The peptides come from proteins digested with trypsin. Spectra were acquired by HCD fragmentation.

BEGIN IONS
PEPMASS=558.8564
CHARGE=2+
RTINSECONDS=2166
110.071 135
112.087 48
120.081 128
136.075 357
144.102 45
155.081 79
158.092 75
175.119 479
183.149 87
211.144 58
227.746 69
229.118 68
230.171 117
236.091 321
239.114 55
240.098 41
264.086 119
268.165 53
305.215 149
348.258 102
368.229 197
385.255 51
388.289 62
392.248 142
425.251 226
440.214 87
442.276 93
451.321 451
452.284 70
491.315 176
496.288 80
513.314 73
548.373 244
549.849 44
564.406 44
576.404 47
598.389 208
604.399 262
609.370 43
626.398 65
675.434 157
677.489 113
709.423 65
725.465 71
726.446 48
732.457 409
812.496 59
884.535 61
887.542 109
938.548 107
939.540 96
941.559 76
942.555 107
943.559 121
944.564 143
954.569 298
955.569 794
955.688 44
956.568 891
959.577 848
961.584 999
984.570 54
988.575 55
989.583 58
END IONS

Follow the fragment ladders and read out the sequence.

The precursor's neutral mass is 1115.698 Da, given m/z 558.8564 and charge 2+.

Series: y; read from: C-terminus; start: water plus a proton (19.018):
y1 175.119: +156.101 = R
y3 385.255: +210.136 = a gap that could be L/I + P
y4 442.276: +57.021 = G
y5 513.314: +71.038 = A
y6 626.398: +113.084 = L/I
y7 725.465: +99.067 = V
Final y -> MH+: 391.24 = S with the terminal +304.21

From the N-terminus, the b series, with one proton (1.007) as its origin:
b1 392.248: +391.241 = S with the terminal +304.21
b2 491.315: +99.067 = V
b3 604.399: +113.084 = L/I
b4 675.434: +71.035 = A
b5 732.457: +57.023 = G
From the last b ion up to MH+ less water: 366.24 = an unread stretch

Sequence with mass gaps: [+304.2071]-SVLAG[210.136]R. L = Leu or Ile.

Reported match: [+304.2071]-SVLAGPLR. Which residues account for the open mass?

210.136: PL, 210.137 by calculation
Whole peptide: calculated 1115.699 Da, measured 1115.698.

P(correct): 99%
Fragment assignments:
175.119  y1
385.255  y3
442.276  y4
513.314  y5
626.398  y6
725.465  y7
392.248  b1
491.315  b2
604.399  b3
675.434  b4
732.457  b5
158.092  y1-NH3
368.229  y3-NH3
425.251  y4-NH3
496.288  y5-NH3
609.370  y6-NH3
576.404  a3
549.849  prec-H2O^2+
268.165  internal-GPL
112.087  R-NH3 immonium
305.215  intact tag